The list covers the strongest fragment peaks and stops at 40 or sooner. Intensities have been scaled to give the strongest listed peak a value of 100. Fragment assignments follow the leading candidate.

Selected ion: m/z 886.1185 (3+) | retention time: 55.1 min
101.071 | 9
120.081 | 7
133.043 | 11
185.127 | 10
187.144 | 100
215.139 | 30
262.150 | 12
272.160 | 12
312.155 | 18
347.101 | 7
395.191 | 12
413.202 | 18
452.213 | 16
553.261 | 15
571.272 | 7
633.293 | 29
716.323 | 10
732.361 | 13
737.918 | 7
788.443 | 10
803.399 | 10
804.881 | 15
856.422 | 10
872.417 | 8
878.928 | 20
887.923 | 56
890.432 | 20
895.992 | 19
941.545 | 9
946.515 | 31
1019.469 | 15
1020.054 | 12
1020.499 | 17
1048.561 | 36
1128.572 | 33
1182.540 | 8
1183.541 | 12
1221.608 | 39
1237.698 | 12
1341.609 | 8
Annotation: 185.127 = y1, 941.545 = y9, 1237.698 = y12, 737.918 = y14^2, 788.443 = y15^2, 895.992 = y17^2, 946.515 = y18^2, 1020.054 = y19^2, 1048.561 = y20^2, 1128.572 = y21^2, 1221.608 = y23^2, 215.139 = b2, 272.160 = b3, 187.144 = a2, 347.101 = int GEC(+57.02), 101.071 = imm(Q), 120.081 = imm(F), 133.043 = imm(C(cam))
Call: TLGEC(+57.02)GFTSQTAR(+10.01)PQAPATVGLAFR(+10.01) (confidence 99%)
PTMs: carbamidomethylation on C5, a heavy SILAC label on R13 and a heavy SILAC label on R25 | Molecular formula: C102[13C]12H182N26[15N]8O36S | Calculated monoisotopic mass: 2655.3342 Da | Taxon: Homo sapiens | Observed mass: 2655.334 Da

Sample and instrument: The material is from Homo sapiens. SILAC-labelled 293T nuclear extract; pull-down with biotinylated H2A or H2AK119ub1 mononucleosomes on streptavidin beads; light and heavy eluates combined, in-gel digested; nano-LC-MS/MS on Easy nLC 1000 with Q Exactive. The sample: strain: HEK293T; material: nuclear extract pull-down; extract: mononucleosome pull-down, in-gel digest; bait: H2AK119ub1 mononucleosome and unmodified H2A mononucleosome mixed. The peptides come from proteins digested with trypsin. Instrument: Q Exactive; fragmentation: HCD.